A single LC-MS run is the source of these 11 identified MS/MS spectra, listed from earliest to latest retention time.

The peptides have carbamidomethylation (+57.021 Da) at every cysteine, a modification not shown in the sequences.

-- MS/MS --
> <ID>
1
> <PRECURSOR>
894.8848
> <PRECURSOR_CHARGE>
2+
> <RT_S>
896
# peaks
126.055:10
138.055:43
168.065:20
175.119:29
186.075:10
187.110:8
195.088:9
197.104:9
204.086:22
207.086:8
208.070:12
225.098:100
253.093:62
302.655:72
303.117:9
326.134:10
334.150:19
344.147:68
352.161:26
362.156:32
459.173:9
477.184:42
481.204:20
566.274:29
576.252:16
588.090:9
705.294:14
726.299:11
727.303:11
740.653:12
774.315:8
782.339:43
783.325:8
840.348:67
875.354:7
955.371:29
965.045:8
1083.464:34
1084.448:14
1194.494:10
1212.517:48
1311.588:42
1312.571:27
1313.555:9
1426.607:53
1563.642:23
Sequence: SHHDVEKDNCPYMR at M+1 (near certain, 99%)
Theoretical neutral mass: 1786.7515 Da | Neutral mass: 1787.755 Da (M+1 peak)
Marked peaks: 175.119 = y1, 197.104 = a2, 207.086 = b2-H2O, 225.098 = b2, 253.093 = int. HD, 344.147 = b3-H2O, 352.161 = int. HDV, 362.156 = b3, 459.173 = b4-H2O, 477.184 = b4, 481.204 = int. HDVE, 566.274 = y4, 576.252 = b5, 705.294 = b6, 726.299 = y5, 727.303 = y5 iso1, 782.339 = y12^2, 840.348 = y6, 955.371 = y7, 1083.464 = y8, 1194.494 = y9-H2O, 1212.517 = y9, 1311.588 = y10, 1426.607 = y11

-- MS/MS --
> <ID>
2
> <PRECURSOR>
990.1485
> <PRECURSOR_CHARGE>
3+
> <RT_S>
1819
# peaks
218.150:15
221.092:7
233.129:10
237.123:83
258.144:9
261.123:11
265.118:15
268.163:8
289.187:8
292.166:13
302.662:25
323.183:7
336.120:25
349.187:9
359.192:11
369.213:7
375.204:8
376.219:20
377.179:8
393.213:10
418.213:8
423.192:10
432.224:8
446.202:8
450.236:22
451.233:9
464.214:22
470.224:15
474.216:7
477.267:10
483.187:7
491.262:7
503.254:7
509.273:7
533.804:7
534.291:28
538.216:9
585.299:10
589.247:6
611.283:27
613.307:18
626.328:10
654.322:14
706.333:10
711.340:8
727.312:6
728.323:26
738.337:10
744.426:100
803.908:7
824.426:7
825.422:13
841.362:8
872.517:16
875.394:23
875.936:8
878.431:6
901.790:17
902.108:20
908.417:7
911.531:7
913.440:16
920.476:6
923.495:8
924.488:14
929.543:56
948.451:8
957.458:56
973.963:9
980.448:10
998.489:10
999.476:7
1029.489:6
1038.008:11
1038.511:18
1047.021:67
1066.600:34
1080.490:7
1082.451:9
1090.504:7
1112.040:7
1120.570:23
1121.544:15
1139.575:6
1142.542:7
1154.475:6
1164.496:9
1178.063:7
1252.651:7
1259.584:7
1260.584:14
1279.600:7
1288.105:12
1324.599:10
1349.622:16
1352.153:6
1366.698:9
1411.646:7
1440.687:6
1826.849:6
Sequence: TYKGYDFPGISDQENWHGKPLGTSAAK at M+1 (near certain, 99%)
Theoretical neutral mass: 2966.4199 Da | Neutral mass: 2967.424 Da (M+1 peak)
Marked peaks: 218.150 = y2, 221.092 = int. GY, 237.123 = a2, 258.144 = int. GIS, 265.118 = b2, 268.163 = int. PGI, 289.187 = y3, 292.166 = int. YK, 323.183 = int. HGK, 336.120 = int. GYD, 349.187 = int. YKG, 359.192 = y4-NH3, 369.213 = int. PLGT, 375.204 = b3-H2O, 376.219 = y4, 393.213 = b3, 432.224 = b4-H2O, 450.236 = b4, 464.214 = int. KGYD, 470.224 = int. PGISD, 477.267 = y5, 483.187 = int. GYDF, 533.804 = y11^2, 534.291 = y6, 585.299 = a5, 613.307 = b5, 728.323 = b6, 744.426 = y8, 803.908 = y15-NH3^2, 872.517 = y9, 875.394 = b7, 911.531 = y10-H2O, 913.440 = y17^2, 929.543 = y10, 998.489 = y19^2, 1038.008 = y20-H2O^2, 1038.511 = y20-NH3^2, 1047.021 = y20^2, 1066.600 = y11, 1112.040 = y21-NH3^2, 1120.570 = y21^2, 1142.542 = b10, 1178.063 = y22^2, 1259.584 = y23^2, 1279.600 = y24-NH3^2, 1288.105 = y24^2, 1352.153 = y25^2, 1366.698 = y13

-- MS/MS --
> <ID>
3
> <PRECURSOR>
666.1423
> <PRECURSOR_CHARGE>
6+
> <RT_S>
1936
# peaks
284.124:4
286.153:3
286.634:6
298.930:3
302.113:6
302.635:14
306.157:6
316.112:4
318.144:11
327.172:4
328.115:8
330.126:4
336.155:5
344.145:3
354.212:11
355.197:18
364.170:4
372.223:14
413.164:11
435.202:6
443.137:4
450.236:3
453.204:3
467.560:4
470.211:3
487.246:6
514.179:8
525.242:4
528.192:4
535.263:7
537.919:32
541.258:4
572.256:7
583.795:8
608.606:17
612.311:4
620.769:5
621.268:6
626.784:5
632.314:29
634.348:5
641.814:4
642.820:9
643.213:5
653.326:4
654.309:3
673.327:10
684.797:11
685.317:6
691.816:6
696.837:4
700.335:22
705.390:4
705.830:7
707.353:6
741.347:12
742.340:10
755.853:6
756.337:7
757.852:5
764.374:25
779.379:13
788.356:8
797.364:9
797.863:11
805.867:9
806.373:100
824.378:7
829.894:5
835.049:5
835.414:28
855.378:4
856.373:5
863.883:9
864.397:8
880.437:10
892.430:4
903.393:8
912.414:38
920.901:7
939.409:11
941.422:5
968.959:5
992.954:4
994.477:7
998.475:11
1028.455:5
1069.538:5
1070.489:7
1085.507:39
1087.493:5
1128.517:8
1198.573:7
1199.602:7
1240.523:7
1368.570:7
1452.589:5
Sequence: TIDDPDAEKPKDWVDEAEIPDPDDRKPDDWDQPK at M+1 (very likely, 90%)
Theoretical neutral mass: 3989.8079 Da | Neutral mass: 3990.810 Da (M+1 peak)
Marked peaks: 284.124 = int. PDA, 316.112 = int. DAE, 328.115 = int. DDP, 344.145 = int. IDD, 354.212 = y3-H2O, 355.197 = y3-NH3, 372.223 = y3, 413.164 = int. PDAE, 443.137 = int. DDPD, 487.246 = y4, 537.919 = y13^3, 541.258 = int. PDAEK, 608.606 = y15^3, 612.311 = int. PDDRK, 642.820 = y10^2, 654.309 = b12-H2O^2, 673.327 = y5, 691.816 = y11-NH3^2, 700.335 = y11^2, 757.852 = y12^2, 788.356 = y6, 797.364 = b14-NH3^2, 797.863 = y13-NH3^2, 806.373 = y13^2, 855.378 = y14-NH3^2, 863.883 = y14^2, 903.393 = y7, 912.414 = y15^2, 968.959 = y16^2, 1128.517 = y9

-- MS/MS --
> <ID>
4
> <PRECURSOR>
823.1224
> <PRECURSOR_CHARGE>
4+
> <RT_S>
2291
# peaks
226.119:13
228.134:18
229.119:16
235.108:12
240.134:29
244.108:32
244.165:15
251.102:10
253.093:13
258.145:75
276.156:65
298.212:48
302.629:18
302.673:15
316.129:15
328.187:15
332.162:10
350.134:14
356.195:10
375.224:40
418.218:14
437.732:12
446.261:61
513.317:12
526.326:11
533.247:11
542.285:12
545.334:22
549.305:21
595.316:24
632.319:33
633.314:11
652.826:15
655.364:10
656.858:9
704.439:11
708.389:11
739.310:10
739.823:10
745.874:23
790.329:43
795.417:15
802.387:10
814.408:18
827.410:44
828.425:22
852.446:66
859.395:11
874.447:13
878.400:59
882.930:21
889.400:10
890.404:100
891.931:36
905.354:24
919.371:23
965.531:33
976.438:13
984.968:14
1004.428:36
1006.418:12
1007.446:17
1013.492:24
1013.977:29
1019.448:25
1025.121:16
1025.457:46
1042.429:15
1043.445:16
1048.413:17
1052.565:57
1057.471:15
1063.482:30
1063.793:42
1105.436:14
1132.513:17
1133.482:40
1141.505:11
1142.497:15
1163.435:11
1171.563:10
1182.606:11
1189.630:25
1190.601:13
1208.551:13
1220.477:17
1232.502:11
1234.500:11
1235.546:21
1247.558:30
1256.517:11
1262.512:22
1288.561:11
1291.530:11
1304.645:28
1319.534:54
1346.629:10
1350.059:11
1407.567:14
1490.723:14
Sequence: VDFNRPCDEEGWEYSVDHSIGSYVAVEK at M+2 (near certain, 99%)
Theoretical neutral mass: 3286.4513 Da | Neutral mass: 3288.460 Da (M+2 peak)
Marked peaks: 229.119 = int. VE, 244.108 = int. GW, 251.102 = int. YS, 253.093 = int. DH, 258.145 = y2-H2O, 276.156 = y2, 316.129 = int. WE, 375.224 = y3, 418.218 = y8-NH3^2, 446.261 = y4, 533.247 = int. DFNR, 545.334 = y5, 595.316 = y11^2, 632.319 = b5, 652.826 = y12^2, 708.389 = y6, 745.874 = y14^2, 795.417 = y7, 827.410 = y15^2, 852.446 = y8, 882.930 = y16-H2O^2, 889.400 = b7, 890.404 = b7 iso1, 891.931 = y16^2, 965.531 = y9, 976.438 = a8, 984.968 = y17^2, 1004.428 = b8, 1013.492 = y18^2, 1025.121 = y26^3, 1025.457 = y26^3 iso1, 1052.565 = y10, 1063.482 = y27^3, 1133.482 = b9, 1189.630 = y11, 1262.512 = b10, 1304.645 = y12, 1319.534 = b11, 1490.723 = y14

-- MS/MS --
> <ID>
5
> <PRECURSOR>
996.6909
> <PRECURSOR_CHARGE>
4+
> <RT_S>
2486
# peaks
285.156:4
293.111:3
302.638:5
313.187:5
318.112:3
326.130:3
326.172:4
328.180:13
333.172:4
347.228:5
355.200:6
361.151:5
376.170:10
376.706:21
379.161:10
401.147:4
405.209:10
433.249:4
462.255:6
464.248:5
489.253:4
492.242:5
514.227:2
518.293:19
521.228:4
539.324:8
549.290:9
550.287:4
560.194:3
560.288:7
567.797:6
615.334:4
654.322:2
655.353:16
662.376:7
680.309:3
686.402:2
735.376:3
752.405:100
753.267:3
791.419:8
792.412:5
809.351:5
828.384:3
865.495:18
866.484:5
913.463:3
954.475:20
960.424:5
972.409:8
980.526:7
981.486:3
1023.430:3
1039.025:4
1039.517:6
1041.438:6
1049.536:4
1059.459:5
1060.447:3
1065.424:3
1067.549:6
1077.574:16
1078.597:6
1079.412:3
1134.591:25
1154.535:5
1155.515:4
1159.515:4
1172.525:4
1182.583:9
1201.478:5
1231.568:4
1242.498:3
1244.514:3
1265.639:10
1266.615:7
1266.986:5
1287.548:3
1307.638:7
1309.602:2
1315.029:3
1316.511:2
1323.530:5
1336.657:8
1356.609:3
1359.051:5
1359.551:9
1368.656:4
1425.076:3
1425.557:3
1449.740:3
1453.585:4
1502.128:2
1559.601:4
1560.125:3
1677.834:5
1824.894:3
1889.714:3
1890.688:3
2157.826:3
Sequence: YTNLYGMHGYDNEESDMHPFMLAMGPDIPHLTER at M+2 (near certain, 98%)
Theoretical neutral mass: 3980.7267 Da | Neutral mass: 3982.734 Da (M+2 peak)
Marked peaks: 326.130 = int. GMH, 326.172 = int. PDI, 328.180 = y5^2, 361.151 = b3-H2O, 376.170 = int. PFM, 376.706 = y6^2, 379.161 = b3, 401.147 = int. MGPD, 405.209 = y3, 433.249 = y7^2, 464.248 = a4, 489.253 = int. PFML, 492.242 = b4, 518.293 = y4, 560.288 = int. PFMLA, 567.797 = y10^2, 655.353 = y5, 735.376 = y6-NH3, 752.405 = y6, 865.495 = y7, 980.526 = y8, 981.486 = y17^2, 1077.574 = y9, 1079.412 = b18^2, 1134.591 = y10, 1201.478 = b20^2, 1265.639 = y11, 1266.986 = b21^2, 1315.029 = b22-NH3^2, 1323.530 = b22^2, 1336.657 = y12, 1359.051 = b23^2, 1359.551 = b23^2 iso1, 1449.740 = y13, 1824.894 = y16, 1889.714 = b16, 2157.826 = b18

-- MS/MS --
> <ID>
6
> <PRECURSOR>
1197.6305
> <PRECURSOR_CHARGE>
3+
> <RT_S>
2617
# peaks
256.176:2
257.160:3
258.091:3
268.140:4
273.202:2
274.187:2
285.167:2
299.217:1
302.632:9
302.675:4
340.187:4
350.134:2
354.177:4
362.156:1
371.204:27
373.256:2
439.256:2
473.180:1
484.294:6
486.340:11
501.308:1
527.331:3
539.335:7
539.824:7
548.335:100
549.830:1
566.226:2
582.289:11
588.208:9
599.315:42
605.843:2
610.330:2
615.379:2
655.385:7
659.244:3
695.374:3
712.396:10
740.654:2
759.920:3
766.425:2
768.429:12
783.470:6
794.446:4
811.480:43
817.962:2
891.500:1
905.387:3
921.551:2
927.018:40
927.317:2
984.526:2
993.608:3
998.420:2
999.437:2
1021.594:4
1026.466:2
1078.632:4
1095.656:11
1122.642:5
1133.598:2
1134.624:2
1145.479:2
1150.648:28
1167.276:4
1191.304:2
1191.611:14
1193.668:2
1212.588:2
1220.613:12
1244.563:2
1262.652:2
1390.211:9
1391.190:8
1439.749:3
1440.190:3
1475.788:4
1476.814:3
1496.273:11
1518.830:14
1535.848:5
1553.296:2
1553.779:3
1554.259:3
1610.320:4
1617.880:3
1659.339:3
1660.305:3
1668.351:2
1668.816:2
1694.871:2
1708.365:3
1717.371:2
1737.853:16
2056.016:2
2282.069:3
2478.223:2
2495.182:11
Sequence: RVDLDIVPLEPCSQDAFVPEVDQRPVELVVR at M+1 (near certain, 99%)
Theoretical neutral mass: 3588.8610 Da | Neutral mass: 3589.870 Da (M+1 peak)
Marked peaks: 256.176 = b2, 257.160 = y2-NH3, 258.091 = int. PC, 274.187 = y2, 285.167 = int. QR, 340.187 = int. PLE, 354.177 = b3-NH3, 371.204 = b3, 373.256 = y3, 439.256 = int. VPLE, 473.180 = int. PCSQ, 484.294 = b4, 486.340 = y4, 539.335 = y9-H2O^2, 539.824 = y9-NH3^2, 548.335 = y9^2, 582.289 = b5-NH3, 588.208 = int. PCSQD, 599.315 = b5, 605.843 = y10^2, 615.379 = y5, 655.385 = y11^2, 659.244 = int. PCSQDA, 695.374 = b6-NH3, 712.396 = b6, 759.920 = y13-NH3^2, 768.429 = y13^2, 783.470 = a7, 794.446 = b7-NH3, 811.480 = b7, 817.962 = y14^2, 891.500 = y15^2, 927.018 = y16^2, 984.526 = y17^2, 993.608 = a9, 1021.594 = b9, 1078.632 = y9-NH3, 1095.656 = y9, 1122.642 = a10, 1133.598 = b10-NH3, 1150.648 = b10, 1191.304 = precursor-H2O^3, 1191.611 = precursor-NH3^3, 1193.668 = y10-NH3, 1220.613 = y21^2, 1390.211 = b24^2, 1439.749 = y25^2, 1496.273 = y26^2, 1518.830 = y13-NH3, 1535.848 = y13, 1553.779 = y27^2, 1610.320 = y28^2, 1617.880 = y14-NH3, 1659.339 = y29-NH3^2, 1708.365 = b30^2, 1717.371 = y30^2, 1737.853 = b15, 2478.223 = b22-NH3, 2495.182 = b22

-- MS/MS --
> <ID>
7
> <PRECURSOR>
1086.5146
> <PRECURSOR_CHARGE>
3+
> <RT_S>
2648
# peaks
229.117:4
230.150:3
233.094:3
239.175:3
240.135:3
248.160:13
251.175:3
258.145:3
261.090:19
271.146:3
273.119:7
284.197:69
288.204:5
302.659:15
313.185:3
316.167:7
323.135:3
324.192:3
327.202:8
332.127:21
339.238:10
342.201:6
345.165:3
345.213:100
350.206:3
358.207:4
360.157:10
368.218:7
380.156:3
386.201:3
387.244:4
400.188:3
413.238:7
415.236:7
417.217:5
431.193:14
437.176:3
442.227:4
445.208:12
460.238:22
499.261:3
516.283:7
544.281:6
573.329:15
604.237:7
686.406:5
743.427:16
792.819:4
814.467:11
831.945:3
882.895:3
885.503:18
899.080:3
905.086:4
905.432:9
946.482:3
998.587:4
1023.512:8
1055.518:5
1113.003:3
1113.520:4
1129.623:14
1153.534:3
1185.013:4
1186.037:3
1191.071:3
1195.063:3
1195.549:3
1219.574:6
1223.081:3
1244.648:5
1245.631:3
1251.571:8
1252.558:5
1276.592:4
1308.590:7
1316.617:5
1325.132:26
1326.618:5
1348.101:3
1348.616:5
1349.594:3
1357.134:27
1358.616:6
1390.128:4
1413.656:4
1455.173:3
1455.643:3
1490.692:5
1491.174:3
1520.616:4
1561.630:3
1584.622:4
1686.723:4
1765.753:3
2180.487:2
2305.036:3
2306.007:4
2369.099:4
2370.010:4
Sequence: VLAMEPNGGYDAM(+15.99)NDRYVDMIAAGIIDPTK at M+1 (near certain, 98%)
Theoretical neutral mass: 3255.5250 Da | Neutral mass: 3256.522 Da (M+1 peak)
Marked peaks: 229.117 = int. ID, 230.150 = y2-H2O, 233.094 = int. ME-CO, 248.160 = y2, 261.090 = int. ME, 284.197 = b3, 313.185 = int. IAAG, 316.167 = int. LAM, 327.202 = y3-H2O, 332.127 = int. AME, 342.201 = int. IID, 345.213 = y3, 360.157 = int. DMI, 387.244 = a4, 415.236 = b4, 431.193 = int. DMIA, 442.227 = y4-H2O, 445.208 = int. LAME, 460.238 = y4, 516.283 = a5, 544.281 = b5, 573.329 = y5, 604.237 = int. PNGGYD, 686.406 = y6, 743.427 = y7, 814.467 = y8, 831.945 = y15^2, 885.503 = y9, 946.482 = y17^2, 998.587 = y10, 1023.512 = y19-CH4SO^2, 1055.518 = y19^2, 1129.623 = y11, 1186.037 = y21-NH3^2, 1191.071 = y22-CH4SO^2, 1223.081 = y22^2, 1244.648 = y12, 1251.571 = y23^2, 1308.590 = y24^2, 1325.132 = y25-CH4SO^2, 1348.616 = y25-NH3^2, 1357.134 = y25^2, 1390.128 = b26-H2O^2

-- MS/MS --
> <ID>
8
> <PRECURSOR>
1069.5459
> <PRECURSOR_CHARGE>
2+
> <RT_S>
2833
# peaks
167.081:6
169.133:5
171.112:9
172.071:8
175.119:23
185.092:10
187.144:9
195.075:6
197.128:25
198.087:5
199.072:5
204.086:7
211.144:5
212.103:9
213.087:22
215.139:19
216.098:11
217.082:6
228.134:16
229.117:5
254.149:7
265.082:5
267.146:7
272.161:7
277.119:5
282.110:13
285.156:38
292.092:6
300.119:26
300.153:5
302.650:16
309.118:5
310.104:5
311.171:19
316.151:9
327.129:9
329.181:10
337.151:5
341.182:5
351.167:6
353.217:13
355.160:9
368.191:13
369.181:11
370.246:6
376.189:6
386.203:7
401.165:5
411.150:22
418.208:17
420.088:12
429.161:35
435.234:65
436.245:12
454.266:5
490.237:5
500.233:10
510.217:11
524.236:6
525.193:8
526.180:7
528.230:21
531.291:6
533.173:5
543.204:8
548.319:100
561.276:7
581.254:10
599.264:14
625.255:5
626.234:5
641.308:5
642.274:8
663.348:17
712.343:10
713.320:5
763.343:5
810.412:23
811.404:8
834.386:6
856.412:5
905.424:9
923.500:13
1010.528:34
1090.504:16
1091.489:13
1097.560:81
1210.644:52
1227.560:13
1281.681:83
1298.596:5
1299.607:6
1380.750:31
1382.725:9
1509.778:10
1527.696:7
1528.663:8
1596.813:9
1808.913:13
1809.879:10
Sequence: ITNPDSEVALSSLFDLPYR at M+1 (near certain, 99%)
Theoretical neutral mass: 2136.0739 Da | Neutral mass: 2137.077 Da (M+1 peak)
Marked peaks: 171.112 = int. VA, 175.119 = y1, 185.092 = int. PD-CO, 187.144 = a2, 197.128 = b2-H2O, 198.087 = int. TN-H2O, 199.072 = int. SE-H2O, 211.144 = int. LP, 212.103 = int. NP, 213.087 = int. PD, 215.139 = b2, 216.098 = int. TN, 217.082 = int. SE, 229.117 = int. EV, 254.149 = int. ALS-H2O, 272.161 = int. ALS, 282.110 = int. PDS-H2O, 300.119 = int. PDS, 300.153 = int. EVA, 311.171 = b3-H2O, 316.151 = int. SEV, 327.129 = int. NPD, 329.181 = b3, 418.208 = y3-NH3, 429.161 = int. PDSE, 435.234 = y3, 524.236 = b5-NH3, 528.230 = int. PDSEV, 531.291 = y4-NH3, 548.319 = y4, 599.264 = int. PDSEVA, 663.348 = y5, 810.412 = y6, 923.500 = y7, 1010.528 = y8, 1097.560 = y9, 1210.644 = y10, 1281.681 = y11, 1380.750 = y12, 1596.813 = y14, 1808.913 = y16

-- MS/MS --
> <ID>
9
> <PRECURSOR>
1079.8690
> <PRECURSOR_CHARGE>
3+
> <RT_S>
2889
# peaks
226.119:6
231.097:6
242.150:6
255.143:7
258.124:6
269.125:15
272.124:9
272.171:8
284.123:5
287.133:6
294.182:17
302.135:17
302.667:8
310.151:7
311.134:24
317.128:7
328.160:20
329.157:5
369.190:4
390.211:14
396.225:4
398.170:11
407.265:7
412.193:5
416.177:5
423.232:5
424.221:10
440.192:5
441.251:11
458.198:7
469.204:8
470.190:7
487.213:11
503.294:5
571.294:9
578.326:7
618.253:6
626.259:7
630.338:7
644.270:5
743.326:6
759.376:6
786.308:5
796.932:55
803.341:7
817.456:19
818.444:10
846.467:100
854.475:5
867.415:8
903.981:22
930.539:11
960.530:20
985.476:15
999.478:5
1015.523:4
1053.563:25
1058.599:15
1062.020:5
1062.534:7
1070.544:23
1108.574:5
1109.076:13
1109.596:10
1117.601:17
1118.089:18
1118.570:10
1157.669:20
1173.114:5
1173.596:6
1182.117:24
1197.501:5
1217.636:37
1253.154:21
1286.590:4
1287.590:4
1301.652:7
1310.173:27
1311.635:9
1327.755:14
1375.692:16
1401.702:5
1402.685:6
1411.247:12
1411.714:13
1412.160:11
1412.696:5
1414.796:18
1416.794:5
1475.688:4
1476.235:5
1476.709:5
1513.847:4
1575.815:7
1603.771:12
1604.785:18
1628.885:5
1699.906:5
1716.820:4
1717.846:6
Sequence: NATEAMNAAEQWLDVPQLIRPEEMINPR at M+1 (near certain, 99%)
Theoretical neutral mass: 3235.5754 Da | Neutral mass: 3236.585 Da (M+1 peak)
Marked peaks: 226.119 = int. PQ, 231.097 = int. TE, 242.150 = int. QL, 255.143 = y2-NH3, 269.125 = b3-H2O, 272.124 = int. AAE, 272.171 = y2, 284.123 = int. ATE-H2O, 287.133 = b3, 302.135 = int. ATE, 317.128 = int. AMN, 369.190 = y3-NH3, 398.170 = b4-H2O, 416.177 = b4, 469.204 = b5-H2O, 470.190 = b5-NH3, 487.213 = b5, 571.294 = y9^2, 618.253 = b6, 630.338 = y5, 759.376 = y6, 786.308 = b8-NH3, 796.932 = y13^2, 803.341 = b8, 846.467 = y14^2, 903.981 = y15^2, 960.530 = y16^2, 985.476 = y8, 1053.563 = y17^2, 1108.574 = y18-H2O^2, 1109.076 = y18-NH3^2, 1117.601 = y18^2, 1173.114 = y19-H2O^2, 1173.596 = y19-NH3^2, 1182.117 = y19^2, 1217.636 = y20^2, 1253.154 = y21^2, 1301.652 = y22-NH3^2, 1310.173 = y22^2, 1375.692 = y23^2, 1402.685 = y24-NH3^2, 1575.815 = y13-NH3

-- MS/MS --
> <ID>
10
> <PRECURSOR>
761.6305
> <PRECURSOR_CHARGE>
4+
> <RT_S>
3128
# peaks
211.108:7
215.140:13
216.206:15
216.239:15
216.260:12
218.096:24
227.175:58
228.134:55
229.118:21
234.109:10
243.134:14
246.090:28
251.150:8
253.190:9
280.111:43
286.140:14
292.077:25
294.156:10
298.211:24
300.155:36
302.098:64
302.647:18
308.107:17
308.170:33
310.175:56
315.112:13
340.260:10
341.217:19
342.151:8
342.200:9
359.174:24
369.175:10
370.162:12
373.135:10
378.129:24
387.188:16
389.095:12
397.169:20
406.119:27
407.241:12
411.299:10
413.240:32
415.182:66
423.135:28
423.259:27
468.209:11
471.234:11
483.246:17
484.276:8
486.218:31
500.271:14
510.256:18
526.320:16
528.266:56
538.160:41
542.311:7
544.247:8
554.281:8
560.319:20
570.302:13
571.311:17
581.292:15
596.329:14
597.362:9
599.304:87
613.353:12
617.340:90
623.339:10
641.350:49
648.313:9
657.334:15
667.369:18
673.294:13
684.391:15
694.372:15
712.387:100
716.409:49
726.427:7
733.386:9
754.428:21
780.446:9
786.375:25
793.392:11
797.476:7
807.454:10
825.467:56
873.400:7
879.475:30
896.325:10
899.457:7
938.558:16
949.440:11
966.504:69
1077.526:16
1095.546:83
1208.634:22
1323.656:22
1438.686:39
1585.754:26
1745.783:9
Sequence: ALIDGEILLLNMCFDDIESYVGHIYK at M+2 (very likely, 95%); or ALIDGEILLLN(+0.98)MCFDDIESYVGHIYK at M+1 (long shot, 5%)
Theoretical neutral mass: 3040.4926 Da | Neutral mass: 3042.493 Da (M+2 peak)
Marked peaks for the leading candidate: 286.140 = int. IDG, 294.156 = int. VGH, 298.211 = b3, 300.155 = int. GEI, 302.098 = int. DGE, 308.170 = int. GHI, 310.175 = y2, 340.260 = int. ILL, 341.217 = int. LLN, 342.200 = int. LID, 359.174 = int. LNM, 378.129 = int. FDD, 406.119 = int. NMC, 407.241 = int. VGHI, 413.240 = b4, 415.182 = int. IDGE, 423.135 = int. CFD, 423.259 = y3, 471.234 = int. GHIY, 538.160 = int. CFDD, 542.311 = y4-H2O, 560.319 = y4, 571.311 = a6, 581.292 = b6-H2O, 599.304 = b6, 617.340 = y5, 684.391 = a7, 694.372 = b7-H2O, 712.387 = b7, 716.409 = y6, 797.476 = a8, 807.454 = b8-H2O, 825.467 = b8, 873.400 = y14^2, 879.475 = y7, 938.558 = b9, 966.504 = y8, 1077.526 = y9-H2O, 1095.546 = y9, 1208.634 = y10, 1323.656 = y11, 1438.686 = y12, 1585.754 = y13, 1745.783 = y14

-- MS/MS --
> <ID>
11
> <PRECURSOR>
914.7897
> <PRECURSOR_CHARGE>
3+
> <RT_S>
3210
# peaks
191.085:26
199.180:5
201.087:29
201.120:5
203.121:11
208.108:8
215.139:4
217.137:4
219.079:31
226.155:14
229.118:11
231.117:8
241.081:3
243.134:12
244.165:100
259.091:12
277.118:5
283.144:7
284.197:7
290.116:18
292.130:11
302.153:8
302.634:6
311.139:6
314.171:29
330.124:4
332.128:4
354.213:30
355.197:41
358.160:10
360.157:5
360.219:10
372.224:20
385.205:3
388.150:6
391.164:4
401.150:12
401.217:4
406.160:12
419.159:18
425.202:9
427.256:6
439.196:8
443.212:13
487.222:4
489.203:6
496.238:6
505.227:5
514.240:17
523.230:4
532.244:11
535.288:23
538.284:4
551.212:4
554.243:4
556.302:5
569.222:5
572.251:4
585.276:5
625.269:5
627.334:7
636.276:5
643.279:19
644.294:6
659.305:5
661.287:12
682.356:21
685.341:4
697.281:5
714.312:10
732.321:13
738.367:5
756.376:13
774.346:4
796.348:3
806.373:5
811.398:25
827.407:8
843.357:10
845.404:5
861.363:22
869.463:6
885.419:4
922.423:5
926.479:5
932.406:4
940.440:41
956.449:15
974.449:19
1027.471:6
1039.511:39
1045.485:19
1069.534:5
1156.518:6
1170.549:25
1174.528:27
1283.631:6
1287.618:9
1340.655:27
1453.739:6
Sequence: SMAELEAELAELIGLMVEEFYQPK at M+2 (near certain, 99%)
Theoretical neutral mass: 2739.3387 Da | Neutral mass: 2741.347 Da (M+2 peak)
Marked peaks: 191.085 = a2, 201.087 = int. AE, 203.121 = int. MV-CO, 215.139 = int. EL-CO, 219.079 = b2, 226.155 = y2-H2O, 229.118 = int. VE, 231.117 = int. MV, 241.081 = int. EE-H2O, 243.134 = int. EL, 244.165 = y2, 259.091 = int. EE, 277.118 = int. EF, 283.144 = int. FY-CO, 284.197 = int. LIG, 290.116 = b3, 292.130 = int. YQ, 302.153 = int. GLM, 311.139 = int. FY, 314.171 = int. AEL, 332.128 = int. MAE, 354.213 = y3-H2O, 355.197 = y3-NH3, 358.160 = int. VEE, 360.157 = int. MVE, 372.224 = y3, 385.205 = int. AELA, 388.150 = int. EEF-H2O, 391.164 = a4, 401.150 = b4-H2O, 406.160 = int. EEF, 419.159 = b4, 427.256 = int. LAEL, 439.196 = int. FYQ, 443.212 = int. AELE, 489.203 = int. MVEE, 505.227 = int. VEEF, 532.244 = b5, 535.288 = y4, 569.222 = int. EEFY, 643.279 = b6-H2O, 661.287 = b6, 682.356 = y5, 714.312 = b7-H2O, 732.321 = b7, 811.398 = y6, 843.357 = b8-H2O, 861.363 = b8, 922.423 = y7-H2O, 940.440 = y7, 974.449 = b9, 1027.471 = b10-H2O, 1039.511 = y8, 1045.485 = b10, 1156.518 = b11-H2O, 1170.549 = y9, 1174.528 = b11, 1283.631 = y10, 1287.618 = b12, 1340.655 = y11, 1453.739 = y12

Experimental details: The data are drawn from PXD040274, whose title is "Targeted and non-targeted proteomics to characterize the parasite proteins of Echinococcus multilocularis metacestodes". The sample was prepared from Echinococcus multilocularis. Sample details: material: metacestode vesicle tissue; method: nanoLC C18, Q Exactive, data-dependent label-free. Protein digestion was performed with trypsin. Ion dissociation was performed by HCD.